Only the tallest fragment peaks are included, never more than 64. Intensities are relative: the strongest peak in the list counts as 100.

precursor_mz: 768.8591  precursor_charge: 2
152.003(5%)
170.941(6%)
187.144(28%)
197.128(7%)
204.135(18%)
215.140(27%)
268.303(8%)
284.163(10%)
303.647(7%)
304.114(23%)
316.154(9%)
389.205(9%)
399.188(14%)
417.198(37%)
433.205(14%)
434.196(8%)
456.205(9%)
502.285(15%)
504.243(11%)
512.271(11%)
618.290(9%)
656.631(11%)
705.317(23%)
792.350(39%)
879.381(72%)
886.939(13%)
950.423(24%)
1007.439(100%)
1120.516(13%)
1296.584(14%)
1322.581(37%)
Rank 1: no reliable match

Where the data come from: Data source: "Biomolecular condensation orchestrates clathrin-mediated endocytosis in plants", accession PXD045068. Sample organism: Arabidopsis thaliana. Recorded for this sample: strain: PSB-D; material: cell suspension culture. The protease used was trypsin. Acquisition was done on Q Exactive.